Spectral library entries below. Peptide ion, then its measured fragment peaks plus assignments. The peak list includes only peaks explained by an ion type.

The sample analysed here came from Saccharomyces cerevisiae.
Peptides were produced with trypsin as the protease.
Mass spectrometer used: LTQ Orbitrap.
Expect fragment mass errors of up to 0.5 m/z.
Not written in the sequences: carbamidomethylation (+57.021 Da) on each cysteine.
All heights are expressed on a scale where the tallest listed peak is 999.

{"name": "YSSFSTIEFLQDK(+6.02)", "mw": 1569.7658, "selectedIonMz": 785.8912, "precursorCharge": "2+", "ms2": {"1320.66": [383, "y11"], "1233.65": [285, "y10"], "1086.61": [811, "y9"], "1062.34": [136, "b9"], "1044.43": [132, "b9-H2O"], "999.55": [513, "y8"], "898.47": [547, "y7"], "776.81": [307, "precursor-H2O 2+"], "656.45": [687, "y5"], "655.36": [172, "b6-H2O"], "651.80": [999, "y11-H2O 2+"], "509.46": [356, "y4"], "467.32": [177, "b4-H2O"]}}
Reliability: almost certain, 99%

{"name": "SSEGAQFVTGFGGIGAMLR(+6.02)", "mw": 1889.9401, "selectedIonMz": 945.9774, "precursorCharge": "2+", "ms2": {"1716.90": [44, "y17"], "1466.65": [87, "b16"], "1460.02": [90, "y14"], "1448.73": [44, "b16-H2O"], "1395.70": [105, "b15"], "1338.56": [256, "b14"], "1331.85": [326, "y13"], "1320.63": [121, "b14-H2O"], "1313.89": [44, "y13-H2O"], "1225.61": [46, "b13"], "1184.66": [411, "y12"], "1168.54": [75, "b12"], "1150.58": [52, "b12-H2O"], "1111.47": [191, "b11"], "1093.46": [178, "b11-H2O"], "1085.71": [999, "y11"], "1083.51": [45, "a11"], "984.47": [574, "y10"], "927.71": [470, "y9"], "907.49": [128, "b9"], "902.70": [49, "y18 2+"], "889.38": [74, "b9-H2O"], "858.87": [87, "y17 2+"], "806.29": [169, "b8"], "788.34": [70, "b8-H2O"], "780.61": [617, "y8"], "723.57": [168, "y7"], "707.49": [60, "b7"], "689.40": [64, "b7-H2O"], "560.35": [54, "b6"], "553.42": [395, "y5"], "496.28": [84, "y4"], "425.24": [68, "y3"]}}
Reliability: almost certain, 99%

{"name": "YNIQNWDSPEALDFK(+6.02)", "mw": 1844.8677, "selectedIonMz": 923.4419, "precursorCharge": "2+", "ms2": {"1455.74": [338, "y12"], "1327.78": [632, "y11"], "1248.57": [152, "b10 13C"], "1247.62": [558, "b10"], "1213.52": [632, "y10"], "1027.62": [999, "y9"], "913.78": [302, "y8 13C"], "912.64": [550, "y8"], "825.54": [649, "y7"], "819.41": [169, "b6"], "802.39": [440, "b6-NH3"], "785.12": [329, "y13 2+"], "599.48": [179, "y5"]}}
Reliability: almost certain, 99%

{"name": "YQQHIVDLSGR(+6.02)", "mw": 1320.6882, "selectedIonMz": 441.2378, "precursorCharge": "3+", "ms2": {"670.42": [151, "b5"], "653.36": [107, "y6 13C"], "652.37": [339, "y6"], "579.85": [112, "y10 2+"], "571.17": [489, "b10 2+"], "557.30": [219, "b4"], "554.43": [165, "y5 13C"], "553.41": [999, "y5"], "515.81": [396, "y9 2+"], "451.97": [119, "y8 2+"], "420.35": [121, "b3 or y4-H2O"], "385.19": [245, "b6 2+"], "374.39": [96, "y7-H2O 2+"], "335.71": [136, "b5 2+"], "292.06": [265, "b2"], "275.23": [99, "b2-NH3"]}}
Reliability: almost certain, 98%